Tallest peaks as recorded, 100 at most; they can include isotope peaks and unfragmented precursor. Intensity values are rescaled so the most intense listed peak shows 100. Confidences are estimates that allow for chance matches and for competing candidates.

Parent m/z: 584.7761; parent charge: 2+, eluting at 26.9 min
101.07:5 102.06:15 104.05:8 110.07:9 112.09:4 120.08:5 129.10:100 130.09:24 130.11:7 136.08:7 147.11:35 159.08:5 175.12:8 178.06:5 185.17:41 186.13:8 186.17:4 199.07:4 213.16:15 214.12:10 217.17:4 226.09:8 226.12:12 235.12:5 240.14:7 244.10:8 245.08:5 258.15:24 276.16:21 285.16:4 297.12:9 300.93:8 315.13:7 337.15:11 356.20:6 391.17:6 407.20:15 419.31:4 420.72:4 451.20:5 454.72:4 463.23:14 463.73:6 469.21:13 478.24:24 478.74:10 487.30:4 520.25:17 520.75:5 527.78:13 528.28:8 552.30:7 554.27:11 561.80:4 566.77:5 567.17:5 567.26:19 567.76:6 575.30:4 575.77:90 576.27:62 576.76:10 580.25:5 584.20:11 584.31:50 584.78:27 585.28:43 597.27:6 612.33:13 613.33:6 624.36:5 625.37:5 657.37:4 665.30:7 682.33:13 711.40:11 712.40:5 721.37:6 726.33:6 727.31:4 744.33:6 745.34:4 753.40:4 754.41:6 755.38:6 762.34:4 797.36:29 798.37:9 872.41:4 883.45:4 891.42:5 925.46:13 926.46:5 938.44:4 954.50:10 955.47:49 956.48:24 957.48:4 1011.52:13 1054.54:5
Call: ENKDQFMEK (confidence 0.99)
Mods: none | Monoisotopic mass: 1167.5230 Da | Precursor error: +12.5 ppm | Share of listed intensity explained: 46% | Bond coverage: 8 of 8 | Protein: tRNA uridine(34) hydroxylase (trhO, A0A2R8A1M9) | Precursor neutral mass: 1167.538 Da | Order taken from the database: none
Peak annotations: Q immonium 101.07, a1 102.06, M immonium 104.05, F immonium 120.08, y1-H2O 129.10, y1-NH3 130.09, y1-H2O isotope 130.11, y1 147.11, b2-H2O 226.09, b2 244.10, y2-H2O 258.15, y2 276.16, int. DQF 391.17, y3 407.20, y7-NH3++ 454.72, y7++ 463.23, y7++ isotope 463.73, b4-H2O 469.21, y8++ 520.25, y8++ isotope 520.75, y4 554.27, p-H2O++ 575.77, p-H2O++ isotope 576.27, b5-H2O 597.27, y5-NH3 665.30, y5 682.33, y6 797.36, y6 isotope 798.37, y7 925.46, y7 isotope 926.46

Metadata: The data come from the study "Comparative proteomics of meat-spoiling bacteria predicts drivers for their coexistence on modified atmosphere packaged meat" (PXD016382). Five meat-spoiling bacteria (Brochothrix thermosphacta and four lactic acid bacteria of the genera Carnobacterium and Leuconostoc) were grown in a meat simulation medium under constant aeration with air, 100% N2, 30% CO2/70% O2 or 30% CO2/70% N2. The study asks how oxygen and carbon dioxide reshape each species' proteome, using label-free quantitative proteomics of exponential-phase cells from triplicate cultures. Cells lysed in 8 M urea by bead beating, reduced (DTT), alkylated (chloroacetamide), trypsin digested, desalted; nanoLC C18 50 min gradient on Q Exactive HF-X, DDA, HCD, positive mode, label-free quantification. The sample: material: bacterial cells; medium: meat simulation medium; time: exponential growth phase. Proteolysis was carried out with trypsin. Acquisition: HCD on Q Exactive HF-X.